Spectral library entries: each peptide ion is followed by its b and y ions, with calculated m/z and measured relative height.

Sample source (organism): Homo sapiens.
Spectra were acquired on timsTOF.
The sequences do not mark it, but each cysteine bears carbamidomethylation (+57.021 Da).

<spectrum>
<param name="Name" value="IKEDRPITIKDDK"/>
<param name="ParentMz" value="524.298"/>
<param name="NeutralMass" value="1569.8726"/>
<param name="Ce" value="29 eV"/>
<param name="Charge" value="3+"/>
<mz>1066.625 953.541 929.530 729.402 719.393 665.354 655.377 642.357 600.833 597.864 533.816 505.262 486.256 377.167 262.140</mz>
<intensity>229 261 299 999 280 901 863 187 373 266 224 341 117 247 322</intensity>
<ann>"b9+" "b8+" "y8+" "y12++" "y6+" "y11++" "b11++" "b5+" "y10++" "b10++" "b9++" "y4+" "b4+" "y3+" "y2+"</ann>
</spectrum>

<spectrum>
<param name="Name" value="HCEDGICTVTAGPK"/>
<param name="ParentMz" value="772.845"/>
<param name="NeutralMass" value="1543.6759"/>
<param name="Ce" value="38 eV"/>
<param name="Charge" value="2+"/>
<mz>1407.624 1247.594 1118.551 1072.419 1003.524 833.419 712.272 599.188 572.340 542.166 473.272 427.139 372.224 298.097 244.166</mz>
<intensity>567 122 999 149 432 797 904 851 918 607 985 688 310 432 904</intensity>
<ann>"y13+" "y12+" "y11+" "b9+" "y10+" "y8+" "b6+" "b5+" "y6+" "b4+" "y5+" "b3+" "y4+" "b2+" "y2+"</ann>
</spectrum>

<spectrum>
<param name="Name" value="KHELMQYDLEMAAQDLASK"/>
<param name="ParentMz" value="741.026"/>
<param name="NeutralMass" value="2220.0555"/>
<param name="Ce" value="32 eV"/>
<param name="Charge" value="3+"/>
<mz>1063.509 1045.477 934.466 902.406 803.426 745.344 732.389 709.826 661.352 644.306 639.328 579.784 533.293 523.242 418.266 402.217 395.204 366.698 305.182</mz>
<intensity>793 400 619 493 746 393 766 839 226 793 340 533 420 606 60 999 380 739 806</intensity>
<ann>"y10+" "b8+" "y9+" "b15++" "y8+" "b12++" "y7+" "b11++" "y6+" "b10++" "b5+" "b9++" "y5+" "b8++" "y4+" "y8++" "b3+" "y7++" "y3+"</ann>
</spectrum>

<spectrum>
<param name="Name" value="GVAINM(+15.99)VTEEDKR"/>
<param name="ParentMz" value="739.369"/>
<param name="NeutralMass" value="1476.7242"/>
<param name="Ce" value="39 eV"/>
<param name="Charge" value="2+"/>
<mz>1321.642 1250.604 1137.521 1023.478 931.455 876.442 777.374 701.365 676.326 547.283 418.241 341.218 303.214</mz>
<intensity>85 359 572 213 94 999 410 350 256 529 487 726 495</intensity>
<ann>"y11+" "y10+" "y9+" "y8+" "b9+" "y7+" "y6+" "b7+" "y5+" "y4+" "y3+" "b4+" "y2+"</ann>
</spectrum>

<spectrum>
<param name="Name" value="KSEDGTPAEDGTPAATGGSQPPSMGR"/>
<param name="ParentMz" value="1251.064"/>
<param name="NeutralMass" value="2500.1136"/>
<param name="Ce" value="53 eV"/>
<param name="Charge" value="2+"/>
<mz>1313.627 1074.500 1030.432 916.431 772.377 644.318 618.273 460.204</mz>
<intensity>999 460 559 360 420 559 599 809</intensity>
<ann>"y14+" "y11+" "b10+" "y9+" "y7+" "y6+" "b6+" "b4+"</ann>
</spectrum>